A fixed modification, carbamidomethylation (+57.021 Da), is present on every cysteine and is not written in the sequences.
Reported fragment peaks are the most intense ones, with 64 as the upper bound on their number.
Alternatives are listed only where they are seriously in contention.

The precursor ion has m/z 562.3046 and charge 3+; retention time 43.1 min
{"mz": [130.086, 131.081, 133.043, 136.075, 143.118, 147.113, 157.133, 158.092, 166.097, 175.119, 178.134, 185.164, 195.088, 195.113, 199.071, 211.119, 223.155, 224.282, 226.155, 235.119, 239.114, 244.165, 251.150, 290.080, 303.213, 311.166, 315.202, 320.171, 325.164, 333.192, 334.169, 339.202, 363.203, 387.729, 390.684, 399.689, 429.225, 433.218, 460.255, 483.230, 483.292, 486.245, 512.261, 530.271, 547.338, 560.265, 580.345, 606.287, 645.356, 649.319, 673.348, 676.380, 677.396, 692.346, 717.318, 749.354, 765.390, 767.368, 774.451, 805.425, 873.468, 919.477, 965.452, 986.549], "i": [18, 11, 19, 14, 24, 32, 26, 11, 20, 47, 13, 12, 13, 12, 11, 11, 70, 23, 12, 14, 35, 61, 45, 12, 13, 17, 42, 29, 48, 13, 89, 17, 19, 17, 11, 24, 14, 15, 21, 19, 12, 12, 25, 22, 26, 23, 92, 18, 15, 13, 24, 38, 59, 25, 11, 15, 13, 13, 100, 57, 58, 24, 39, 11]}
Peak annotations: y1-NH3+ 130.09; y1+ 147.11; a2+ 211.12; b2+ 239.11; y3+ 315.20; b6-H2O++ 325.16; b6++ 334.17; y7++ 339.20; int. PPPA 363.20; y8++ 387.73; b7-H2O++ 390.68; b7++ 399.69; int. PPPH 429.23; b4+ 433.22; int. PPPPA 460.26; y5+ 483.29; b5-H2O+ 512.26; b5+ 530.27; int. PPPHM 560.27; y6+ 580.35; b6-H2O+ 649.32; int. PPPHMI 673.35; y7+ 677.40; y8+ 774.45
Top hit: HTPPPHMIPPPPAPAK (very high, 98%)
Mods: none | Elemental formula: C79H121N21O18S | Theoretical neutral mass: 1683.8919 Da | Precursor error: +0.0 ppm | Intensity explained: 45% | Order not fixed by the main ion series: H1-T2, P12-A13, P14-A15

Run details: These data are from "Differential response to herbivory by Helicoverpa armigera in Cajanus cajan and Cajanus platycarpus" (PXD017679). The material is from Cajanus cajan. Sample details: material: leaf. Proteins were proteolysed with trypsin. MS used: Q Exactive HF.